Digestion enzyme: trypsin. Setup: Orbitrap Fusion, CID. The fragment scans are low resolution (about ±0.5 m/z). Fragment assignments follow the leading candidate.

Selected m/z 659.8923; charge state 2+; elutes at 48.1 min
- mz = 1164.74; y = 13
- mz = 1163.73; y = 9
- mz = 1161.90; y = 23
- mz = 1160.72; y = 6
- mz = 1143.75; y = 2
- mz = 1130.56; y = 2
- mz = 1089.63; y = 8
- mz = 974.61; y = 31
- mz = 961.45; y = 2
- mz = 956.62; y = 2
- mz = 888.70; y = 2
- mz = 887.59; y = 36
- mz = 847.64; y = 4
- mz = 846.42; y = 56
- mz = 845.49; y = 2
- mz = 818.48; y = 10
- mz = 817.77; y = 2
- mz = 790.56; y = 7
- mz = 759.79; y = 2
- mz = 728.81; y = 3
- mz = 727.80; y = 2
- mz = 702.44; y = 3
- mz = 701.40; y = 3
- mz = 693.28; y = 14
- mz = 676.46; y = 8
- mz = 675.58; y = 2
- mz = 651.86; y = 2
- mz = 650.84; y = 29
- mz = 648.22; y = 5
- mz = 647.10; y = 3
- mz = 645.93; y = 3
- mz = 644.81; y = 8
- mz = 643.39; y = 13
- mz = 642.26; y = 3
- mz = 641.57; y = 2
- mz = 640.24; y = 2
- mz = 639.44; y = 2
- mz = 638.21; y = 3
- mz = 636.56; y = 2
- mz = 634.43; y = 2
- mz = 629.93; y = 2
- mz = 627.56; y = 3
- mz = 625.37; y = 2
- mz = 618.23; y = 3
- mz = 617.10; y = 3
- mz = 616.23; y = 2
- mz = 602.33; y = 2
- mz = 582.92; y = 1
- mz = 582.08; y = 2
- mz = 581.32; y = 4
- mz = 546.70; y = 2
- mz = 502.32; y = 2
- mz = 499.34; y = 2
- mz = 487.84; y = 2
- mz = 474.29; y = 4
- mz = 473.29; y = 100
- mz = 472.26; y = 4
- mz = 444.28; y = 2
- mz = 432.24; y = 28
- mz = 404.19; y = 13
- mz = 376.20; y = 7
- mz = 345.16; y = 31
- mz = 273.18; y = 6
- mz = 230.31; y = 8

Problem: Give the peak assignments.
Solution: 376.20 is y1 +K(tmt), 473.29 is y2 +P, 643.39 is y3 +K(ac), 790.56 is y4 +F, 887.59 is y5 +P, 444.28 is y5^2+, 974.61 is y6 +S, 487.84 is y6^2+, 345.16 is b1 +(tmt)-D, 432.24 is b2 +S, 676.46 is b4 +PF, 846.42 is b5 +K(ac), 625.37 is y3-H2O, 956.62 is y6-H2O, 404.19 is a2, 818.48 is a5, 650.84 is precursor-H2O^2+, 474.29 is y2 isotope, 888.70 is y5 isotope

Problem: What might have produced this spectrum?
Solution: {"(tmt)-DSPFK(ac)PK(tmt)": 0.99}

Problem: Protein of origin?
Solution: Retinoblastoma-binding protein 5 (RBBP5, Q15291), residues 496 to 502.

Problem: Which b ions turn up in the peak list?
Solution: b1, b2, b4 and b5.

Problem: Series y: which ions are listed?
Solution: y1, y2, y3, y4, y5 and y6.

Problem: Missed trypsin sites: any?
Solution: No.